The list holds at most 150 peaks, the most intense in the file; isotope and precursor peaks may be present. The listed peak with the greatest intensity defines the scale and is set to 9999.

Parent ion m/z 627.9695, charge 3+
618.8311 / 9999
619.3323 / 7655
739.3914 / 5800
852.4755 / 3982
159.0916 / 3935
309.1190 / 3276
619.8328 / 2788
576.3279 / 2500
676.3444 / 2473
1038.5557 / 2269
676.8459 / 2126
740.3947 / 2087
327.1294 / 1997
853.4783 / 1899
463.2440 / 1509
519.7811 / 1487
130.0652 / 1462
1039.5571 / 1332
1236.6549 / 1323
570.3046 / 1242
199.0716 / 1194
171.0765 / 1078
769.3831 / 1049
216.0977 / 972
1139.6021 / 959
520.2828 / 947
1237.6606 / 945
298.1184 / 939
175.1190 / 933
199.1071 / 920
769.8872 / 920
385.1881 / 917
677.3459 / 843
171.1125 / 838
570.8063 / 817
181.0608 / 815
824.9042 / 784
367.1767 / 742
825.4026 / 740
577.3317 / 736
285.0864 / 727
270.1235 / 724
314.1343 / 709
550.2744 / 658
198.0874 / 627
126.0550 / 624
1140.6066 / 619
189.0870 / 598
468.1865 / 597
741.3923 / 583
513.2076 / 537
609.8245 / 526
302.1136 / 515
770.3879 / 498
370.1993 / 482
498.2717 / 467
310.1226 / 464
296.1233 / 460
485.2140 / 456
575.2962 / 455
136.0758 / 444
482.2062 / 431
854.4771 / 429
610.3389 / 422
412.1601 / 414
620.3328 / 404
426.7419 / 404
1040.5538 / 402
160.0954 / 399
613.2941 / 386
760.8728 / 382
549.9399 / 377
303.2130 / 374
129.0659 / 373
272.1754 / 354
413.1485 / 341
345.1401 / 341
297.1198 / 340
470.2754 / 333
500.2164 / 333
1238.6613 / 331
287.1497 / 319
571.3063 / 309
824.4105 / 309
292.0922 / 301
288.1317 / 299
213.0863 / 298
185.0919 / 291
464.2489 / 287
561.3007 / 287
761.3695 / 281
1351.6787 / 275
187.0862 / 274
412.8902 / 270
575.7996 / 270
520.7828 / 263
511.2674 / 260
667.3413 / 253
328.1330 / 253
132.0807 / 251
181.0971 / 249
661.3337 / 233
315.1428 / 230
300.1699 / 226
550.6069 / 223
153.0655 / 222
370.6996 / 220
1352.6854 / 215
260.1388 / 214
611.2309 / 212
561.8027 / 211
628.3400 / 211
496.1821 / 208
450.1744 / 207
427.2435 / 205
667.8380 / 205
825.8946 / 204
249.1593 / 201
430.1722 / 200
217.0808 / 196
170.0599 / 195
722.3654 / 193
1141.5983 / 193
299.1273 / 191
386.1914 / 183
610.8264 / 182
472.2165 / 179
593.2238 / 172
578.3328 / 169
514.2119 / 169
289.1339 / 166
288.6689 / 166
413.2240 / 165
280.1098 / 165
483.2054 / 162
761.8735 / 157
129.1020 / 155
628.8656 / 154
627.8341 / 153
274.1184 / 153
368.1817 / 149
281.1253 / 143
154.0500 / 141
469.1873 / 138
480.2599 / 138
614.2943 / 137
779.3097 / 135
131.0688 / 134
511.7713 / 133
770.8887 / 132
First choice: ESQWDPTWLYLC(+57.02)KR
Confidence in the match: 99%
Modified residues: carbamidomethylation on C12; Formula: C86H124N22O24S; Precursor mass error: -0.7 ppm; Stretches of unproven order: E1-S2
Peak identities:
y(1) 175.1190
y(2) 303.2130
y(3) 463.2440
y(4) 576.3279
y(4)^2 288.6689
y(5) 739.3914
y(5)^2 370.1993
y(6) 852.4755
y(6)^2 426.7419
y(7) 1038.5557
y(7)^2 519.7811
y(8) 1139.6021
y(8)^2 570.3046
y(9) 1236.6549
y(9)^2 618.8311
y(10) 1351.6787
y(10)^2 676.3444
y(11)^2 769.3831
b(2) 217.0808
b(3) 345.1401
y(5)-NH3 722.3654
y(7)-NH3^2 511.2674
y(8)-H2O^2 561.3007
y(9)-H2O^2 609.8245
y(10)-H2O^2 667.3413
y(11)-NH3^2 760.8728
y(12)-H2O^2 824.4105
y(12)-NH3^2 824.9042
b(2)-H2O 199.0716
b(3)-H2O 327.1294
b(4)-H2O 513.2076
a(2) 189.0870
internal-PT-CO 171.1125
internal-PT-H2O 181.0971
internal-DP-CO 185.0919
internal-SQ-H2O 198.0874
internal-PT 199.1071
internal-DP 213.0863
internal-SQ 216.0977
internal-TW-CO 260.1388
internal-TW-H2O 270.1235
internal-WL-CO 272.1754
internal-WD-CO 274.1184
internal-QW-CO 287.1497
internal-TW 288.1317
internal-C(+57.02)K 289.1339
internal-DPT-H2O 296.1233
internal-WL 300.1699
internal-WD 302.1136
internal-DPT 314.1343
internal-QW 315.1428
internal-PTW-H2O 367.1767
internal-PTW 385.1881
internal-QWD 430.1722
internal-PTWL 498.2717
internal-WDPT 500.2164
internal-PTWLY 661.3337
Y immonium 136.0758
W immonium 159.0916
W immonium M+1 160.0954
b(3)-H2O M+1 328.1330
internal-PTW-H2O M+1 368.1817
y(5)^2 M+1 370.6996
internal-PTW M+1 386.1914
y(6)^2 M+1 427.2435
y(3) M+1 464.2489
y(7)-NH3^2 M+1 511.7713
b(4)-H2O M+1 514.2119
y(7)^2 M+1 520.2828
y(7)^2 M+2 520.7828
y(8)-H2O^2 M+1 561.8027
y(8)^2 M+1 570.8063
y(8)^2 M+2 571.3063
y(4) M+1 577.3317
y(4) M+2 578.3328
y(9)^2 M+1 619.3323
y(9)^2 M+2 619.8328
y(9)^2 M+3 620.3328
y(10)-H2O^2 M+1 667.8380
y(10)^2 M+1 676.8459
y(10)^2 M+2 677.3459
y(5) M+1 740.3947
y(5) M+2 741.3923
y(11)-NH3^2 M+1 761.3695
y(11)-NH3^2 M+2 761.8735
y(11)^2 M+1 769.8872
y(11)^2 M+2 770.3879
y(11)^2 M+3 770.8887
y(12)-NH3^2 M+1 825.4026
y(6) M+1 853.4783
y(6) M+2 854.4771
y(7) M+1 1039.5571
y(7) M+2 1040.5538
y(8) M+1 1140.6066
y(9) M+1 1237.6606
y(9) M+2 1238.6613
y(10) M+1 1352.6854

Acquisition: The sample: run type: standard. Peptides were fragmented with HCD. No biological sample was used; the peptides were synthesised.